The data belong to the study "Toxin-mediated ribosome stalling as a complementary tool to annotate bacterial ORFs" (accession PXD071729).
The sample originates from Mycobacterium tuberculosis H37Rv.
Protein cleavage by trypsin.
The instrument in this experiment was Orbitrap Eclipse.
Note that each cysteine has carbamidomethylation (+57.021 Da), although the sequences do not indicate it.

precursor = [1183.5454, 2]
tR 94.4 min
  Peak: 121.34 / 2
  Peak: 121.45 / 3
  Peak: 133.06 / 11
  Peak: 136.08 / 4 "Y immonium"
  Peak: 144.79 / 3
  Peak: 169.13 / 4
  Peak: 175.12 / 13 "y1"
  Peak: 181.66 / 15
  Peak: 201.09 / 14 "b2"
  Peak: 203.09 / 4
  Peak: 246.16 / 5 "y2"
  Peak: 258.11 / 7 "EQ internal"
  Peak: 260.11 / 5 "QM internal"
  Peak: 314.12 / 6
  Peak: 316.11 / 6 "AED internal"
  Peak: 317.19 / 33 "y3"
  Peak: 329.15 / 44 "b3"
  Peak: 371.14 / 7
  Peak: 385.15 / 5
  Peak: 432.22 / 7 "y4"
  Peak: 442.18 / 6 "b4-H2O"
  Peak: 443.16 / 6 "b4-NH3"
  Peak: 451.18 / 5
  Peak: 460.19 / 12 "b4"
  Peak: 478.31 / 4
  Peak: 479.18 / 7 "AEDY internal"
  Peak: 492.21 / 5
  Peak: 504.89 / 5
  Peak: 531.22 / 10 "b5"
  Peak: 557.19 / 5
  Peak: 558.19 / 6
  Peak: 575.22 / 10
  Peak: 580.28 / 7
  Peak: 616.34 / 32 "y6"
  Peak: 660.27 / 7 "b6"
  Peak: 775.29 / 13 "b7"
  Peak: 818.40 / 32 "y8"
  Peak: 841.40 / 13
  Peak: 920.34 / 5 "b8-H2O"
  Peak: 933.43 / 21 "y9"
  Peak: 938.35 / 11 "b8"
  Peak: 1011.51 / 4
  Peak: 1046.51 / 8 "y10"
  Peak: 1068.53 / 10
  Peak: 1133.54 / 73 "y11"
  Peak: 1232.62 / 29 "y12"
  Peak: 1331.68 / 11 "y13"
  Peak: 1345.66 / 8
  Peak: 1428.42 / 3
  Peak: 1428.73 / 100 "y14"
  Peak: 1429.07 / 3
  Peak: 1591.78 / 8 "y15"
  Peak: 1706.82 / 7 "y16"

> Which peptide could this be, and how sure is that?
AEQMAEDYPVVSIDSDALDAAR [99%]

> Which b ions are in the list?
b2, b3, b4, b5, b6, b7 and b8.

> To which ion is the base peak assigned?
Ion: y14. m/z: 1428.73. Corresponds to the last 14 residues (PVVSIDSDALDAAR), charge 1+.